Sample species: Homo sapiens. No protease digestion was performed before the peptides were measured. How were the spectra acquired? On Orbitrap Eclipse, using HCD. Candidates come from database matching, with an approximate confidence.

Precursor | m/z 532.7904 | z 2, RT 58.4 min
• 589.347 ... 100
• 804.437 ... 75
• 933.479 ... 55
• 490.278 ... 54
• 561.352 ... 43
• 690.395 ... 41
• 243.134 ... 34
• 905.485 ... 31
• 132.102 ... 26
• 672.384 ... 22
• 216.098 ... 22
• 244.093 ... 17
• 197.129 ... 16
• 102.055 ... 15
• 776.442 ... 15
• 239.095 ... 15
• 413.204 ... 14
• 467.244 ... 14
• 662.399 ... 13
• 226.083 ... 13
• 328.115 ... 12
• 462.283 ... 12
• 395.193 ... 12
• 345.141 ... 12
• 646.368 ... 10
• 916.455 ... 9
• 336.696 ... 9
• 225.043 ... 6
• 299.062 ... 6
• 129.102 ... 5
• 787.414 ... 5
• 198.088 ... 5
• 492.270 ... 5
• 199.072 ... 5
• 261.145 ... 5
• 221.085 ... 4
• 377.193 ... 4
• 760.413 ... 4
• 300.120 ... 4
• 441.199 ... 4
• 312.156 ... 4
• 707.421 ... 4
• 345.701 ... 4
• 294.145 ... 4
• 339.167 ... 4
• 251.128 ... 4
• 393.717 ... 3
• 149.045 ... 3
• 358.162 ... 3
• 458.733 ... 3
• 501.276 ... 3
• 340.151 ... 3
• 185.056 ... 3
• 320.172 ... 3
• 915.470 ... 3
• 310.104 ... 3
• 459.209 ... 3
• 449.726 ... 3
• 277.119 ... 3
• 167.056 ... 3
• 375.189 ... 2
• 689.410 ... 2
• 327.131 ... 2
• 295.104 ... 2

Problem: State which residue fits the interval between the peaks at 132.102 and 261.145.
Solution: Gap: 129.043 | Match: glutamate (E) | Residue mass: 129.043

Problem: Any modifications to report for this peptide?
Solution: No, none to report.

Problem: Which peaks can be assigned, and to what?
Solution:
| m/z | ion |
|---|---|
| 132.102 | y1 |
| 261.145 | y2 |
| 375.189 | y3 |
| 320.172 | b2 |
| 377.193 | b3 |
| 490.278 | b4 |
| 589.347 | b5 |
| 690.395 | b6 |
| 345.701 | b6²⁺ |
| 804.437 | b7 |
| 933.479 | b8 |
| 467.244 | b8²⁺ |
| 243.134 | y2-H2O |
| 358.162 | y3-NH3 |
| 459.209 | y4-NH3 |
| 672.384 | b6-H2O |
| 336.696 | b6-H2O²⁺ |
| 787.414 | b7-NH3 |
| 393.717 | b7-H2O²⁺ |
| 915.470 | b8-H2O |
| 916.455 | b8-NH3 |
| 458.733 | b8-NH3²⁺ |
| 462.283 | a4 |
| 561.352 | a5 |
| 662.399 | a6 |
| 776.442 | a7 |
| 905.485 | a8 |
| 198.088 | TN-H2O internal |
| 216.098 | TN internal |
| 226.083 | NE-H2O internal |
| 244.093 | NE internal |
| 327.131 | TNE-H2O internal |
| 345.141 | TNE internal |
| 102.055 | imm. E |

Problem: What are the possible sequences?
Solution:
* RYGLVTNEI | 99%

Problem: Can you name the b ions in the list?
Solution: b2, b3, b4, b5, b6, b7 and b8.